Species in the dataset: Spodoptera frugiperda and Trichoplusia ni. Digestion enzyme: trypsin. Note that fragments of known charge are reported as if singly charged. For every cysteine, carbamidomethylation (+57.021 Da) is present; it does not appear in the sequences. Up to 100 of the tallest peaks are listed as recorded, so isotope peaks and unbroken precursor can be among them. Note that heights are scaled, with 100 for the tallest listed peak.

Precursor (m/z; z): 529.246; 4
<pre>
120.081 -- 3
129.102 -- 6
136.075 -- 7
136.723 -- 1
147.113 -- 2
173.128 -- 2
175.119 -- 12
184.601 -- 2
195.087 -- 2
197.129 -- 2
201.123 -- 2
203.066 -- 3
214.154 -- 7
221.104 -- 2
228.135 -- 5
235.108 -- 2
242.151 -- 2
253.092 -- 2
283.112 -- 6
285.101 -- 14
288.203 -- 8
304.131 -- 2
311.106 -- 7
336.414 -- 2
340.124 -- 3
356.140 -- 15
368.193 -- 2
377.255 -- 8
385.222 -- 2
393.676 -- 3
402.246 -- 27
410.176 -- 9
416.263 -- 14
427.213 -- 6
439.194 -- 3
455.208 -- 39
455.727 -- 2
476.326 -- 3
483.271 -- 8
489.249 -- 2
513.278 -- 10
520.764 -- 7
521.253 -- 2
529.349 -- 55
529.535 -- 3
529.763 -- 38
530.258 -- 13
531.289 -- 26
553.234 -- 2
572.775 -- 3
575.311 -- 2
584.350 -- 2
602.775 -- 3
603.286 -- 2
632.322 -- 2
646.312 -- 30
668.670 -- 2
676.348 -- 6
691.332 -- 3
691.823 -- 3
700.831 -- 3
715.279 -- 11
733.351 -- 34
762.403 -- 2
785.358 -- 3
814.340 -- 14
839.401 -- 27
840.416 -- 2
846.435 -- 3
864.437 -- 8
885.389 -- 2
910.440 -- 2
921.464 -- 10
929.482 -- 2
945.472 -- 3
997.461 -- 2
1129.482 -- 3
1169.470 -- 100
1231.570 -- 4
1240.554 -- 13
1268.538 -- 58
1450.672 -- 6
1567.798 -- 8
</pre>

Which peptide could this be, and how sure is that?
1) M(ox)HAVPYDSHDVLSDENLR [0.99]

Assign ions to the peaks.
1169.470 -> b10, 1268.538 -> b11, 455.208 -> b4, 733.351 -> y6, 646.312 -> y5, 402.246 -> y3, 531.289 -> y4, 356.140 -> b3, 285.101 -> b2, 175.119 -> y1, 513.278 -> y4-H2O, 288.203 -> y2, 136.075 -> immonium Y, 427.213 -> a4, 228.135 -> internal-NL, 340.124 -> internal-DSH, 439.194 -> internal-SHDV, 846.435 -> y7, 203.066 -> internal-DS, 221.104 -> b2-CH4SO, 385.222 -> y3-NH3, 201.123 -> internal-LS, 253.092 -> internal-HD, 173.128 -> internal-LS-CO, 197.129 -> internal-VP

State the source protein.
Glutaredoxin-related protein 5, mitochondrial (LOC113495701, A0A7E5VQ14, Trichoplusia ni), residues 67 to 84 (other genes whose proteins hold it: 1).

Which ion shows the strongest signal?
Identity of m/z 1169.470: b10 - the first 10 residues (MHAVPYDSHD), charge 1+.